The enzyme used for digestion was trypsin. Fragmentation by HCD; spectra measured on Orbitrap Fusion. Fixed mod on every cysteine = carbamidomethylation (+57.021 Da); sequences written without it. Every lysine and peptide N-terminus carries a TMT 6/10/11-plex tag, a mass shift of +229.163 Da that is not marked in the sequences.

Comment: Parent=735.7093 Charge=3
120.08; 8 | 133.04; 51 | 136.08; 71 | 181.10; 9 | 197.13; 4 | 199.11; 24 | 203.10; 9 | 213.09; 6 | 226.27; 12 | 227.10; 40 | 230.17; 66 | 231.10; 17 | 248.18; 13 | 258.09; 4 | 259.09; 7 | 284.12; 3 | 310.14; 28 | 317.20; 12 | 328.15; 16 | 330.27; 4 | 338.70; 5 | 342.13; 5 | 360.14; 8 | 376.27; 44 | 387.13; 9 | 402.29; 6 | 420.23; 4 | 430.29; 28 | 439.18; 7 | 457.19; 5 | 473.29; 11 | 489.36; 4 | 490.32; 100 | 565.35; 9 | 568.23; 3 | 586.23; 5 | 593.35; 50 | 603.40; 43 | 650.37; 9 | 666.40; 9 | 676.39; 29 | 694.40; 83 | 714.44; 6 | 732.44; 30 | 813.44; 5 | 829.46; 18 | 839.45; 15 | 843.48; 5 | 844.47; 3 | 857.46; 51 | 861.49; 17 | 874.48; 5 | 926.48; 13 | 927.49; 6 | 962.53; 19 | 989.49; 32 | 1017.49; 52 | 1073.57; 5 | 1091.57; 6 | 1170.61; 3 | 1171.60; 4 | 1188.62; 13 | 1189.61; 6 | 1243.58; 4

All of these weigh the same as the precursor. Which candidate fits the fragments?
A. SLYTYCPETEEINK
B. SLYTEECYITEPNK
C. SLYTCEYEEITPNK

SLYTYCPETEEINK (A). The counts of b and y ions that match are 15 for A, 6 for B and 6 for C.

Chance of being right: 0.99
Annotation: 133.04 [imm. C(cam)]; 136.08 [imm. Y]; 199.11 [PE-CO internal]; 203.10 [ET-CO internal]; 213.09 [ET-H2O internal]; 227.10 [PE internal]; 230.17 [intact tag]; 231.10 [ET internal]; 258.09 [CP internal]; 259.09 [EE internal]; 310.14 [PET-H2O internal]; 317.20 [b1+]; 328.15 [PET internal]; 342.13 [ETE-H2O internal]; 360.14 [ETE internal]; 376.27 [y1+]; 387.13 [CPE internal]; 402.29 [a2+]; 430.29 [b2+]; 457.19 [PETE internal]; 473.29 [y2-NH3+]; 490.32 [y2+]; 565.35 [a3+]; 586.23 [PETEE internal]; 593.35 [b3+]; 603.40 [y3+]; 666.40 [a4+]; 676.39 [b4-H2O+]; 694.40 [b4+]; 714.44 [y4-H2O+]; 732.44 [y4+]; 829.46 [a5+]; 839.45 [b5-H2O+]; 843.48 [y5-H2O+]; 857.46 [b5+]; 861.49 [y5+]; 962.53 [y6+]; 989.49 [a6+]; 1017.49 [b6+]; 1073.57 [y7-H2O+]; 1091.57 [y7+]; 1170.61 [y8-H2O+]; 1171.60 [y8-NH3+]; 1188.62 [y8+]; 1243.58 [b8+]